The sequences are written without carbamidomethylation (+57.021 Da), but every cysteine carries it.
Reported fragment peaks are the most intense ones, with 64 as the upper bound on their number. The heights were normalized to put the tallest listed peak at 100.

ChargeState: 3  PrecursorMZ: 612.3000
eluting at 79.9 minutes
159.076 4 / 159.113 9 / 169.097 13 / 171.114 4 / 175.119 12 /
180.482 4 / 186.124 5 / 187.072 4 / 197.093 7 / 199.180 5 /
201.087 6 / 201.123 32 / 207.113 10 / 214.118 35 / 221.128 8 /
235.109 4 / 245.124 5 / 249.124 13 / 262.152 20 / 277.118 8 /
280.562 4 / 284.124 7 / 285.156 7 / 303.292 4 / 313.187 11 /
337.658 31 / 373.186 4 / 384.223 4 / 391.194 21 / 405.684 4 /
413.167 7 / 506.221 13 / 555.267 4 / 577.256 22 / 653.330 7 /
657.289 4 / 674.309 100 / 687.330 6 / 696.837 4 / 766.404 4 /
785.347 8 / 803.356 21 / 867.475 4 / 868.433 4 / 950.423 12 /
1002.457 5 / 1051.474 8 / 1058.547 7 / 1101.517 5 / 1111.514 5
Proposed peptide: VNVAEGTLTFEPADESR [near certain]
Explained intensity: 79%
Cleavages seen: 12 of 16
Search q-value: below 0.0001
Measured neutral mass: 1833.878 Da
Annotated peaks:
159.076 4 = internal-GT / 159.113 9 = n/a / 169.097 13 = internal-PA / 171.114 4 = internal-VA / 175.119 12 = y1 /
180.482 4 = n/a / 186.124 5 = a2 / 187.072 4 = internal-EG / 197.093 7 = b2-NH3 / 199.180 5 = n/a /
201.087 6 = internal-AE / 201.123 32 = n/a / 207.113 10 = n/a / 214.118 35 = b2 / 221.128 8 = internal-TF-CO /
235.109 4 = n/a / 245.124 5 = y2-NH3 / 249.124 13 = internal-TF / 262.152 20 = y2 / 277.118 8 = internal-FE /
280.562 4 = n/a / 284.124 7 = internal-PAD / 285.156 7 = internal-NVA / 303.292 4 = n/a / 313.187 11 = b3 /
337.658 31 = y6^2+ / 373.186 4 = y3-H2O / 384.223 4 = b4 / 391.194 21 = y3 / 405.684 4 = n/a /
413.167 7 = internal-EPAD / 506.221 13 = y4 / 555.267 4 = n/a / 577.256 22 = y5 / 653.330 7 = b7-H2O /
657.289 4 = y6-NH3 / 674.309 100 = y6 / 687.330 6 = n/a / 696.837 4 = n/a / 766.404 4 = b8-H2O /
785.347 8 = y7-H2O / 803.356 21 = y7 / 867.475 4 = n/a / 868.433 4 = b9-NH3 / 950.423 12 = y8 /
1002.457 5 = n/a / 1051.474 8 = y9 / 1058.547 7 = n/a / 1101.517 5 = n/a / 1111.514 5 = n/a

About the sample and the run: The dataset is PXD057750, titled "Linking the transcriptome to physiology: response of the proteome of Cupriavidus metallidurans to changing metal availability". The sample comes from Cupriavidus metallidurans CH34. Conditions of this sample: medium: Tris-buffered mineral salt medium with sodium gluconate. The digesting enzyme was trypsin. Run on Orbitrap Exploris 480, fragmented with HCD.